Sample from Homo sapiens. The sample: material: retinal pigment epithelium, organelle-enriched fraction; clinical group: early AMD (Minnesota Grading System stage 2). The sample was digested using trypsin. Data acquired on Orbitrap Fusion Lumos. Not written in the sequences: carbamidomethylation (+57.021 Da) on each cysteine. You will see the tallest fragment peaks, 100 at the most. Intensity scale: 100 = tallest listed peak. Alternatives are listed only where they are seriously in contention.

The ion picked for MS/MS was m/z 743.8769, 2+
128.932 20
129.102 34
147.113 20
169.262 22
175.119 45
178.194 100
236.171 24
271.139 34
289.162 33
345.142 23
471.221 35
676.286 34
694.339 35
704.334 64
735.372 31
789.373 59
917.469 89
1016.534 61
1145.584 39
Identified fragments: y1+ (175.119), y2+ (289.162), y5+ (676.286), y6+ (789.373), y7+ (917.469), y8+ (1016.534), y9+ (1145.584), y12++ (694.339), b3+ (271.139), b5+ (471.221), a2+ (129.102), prec-NH3++ (735.372)
Peptide: VGNAEVKLEEENR
Chance of being right: 99%
PTMs: none
Cleavages seen: 9 of 12
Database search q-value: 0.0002
From protein: B-cell receptor-associated protein 31 (BCAP31, P51572)
Taxon: Homo sapiens
Observed mass: 1485.739 Da
Stretches of unproven order: G2-N3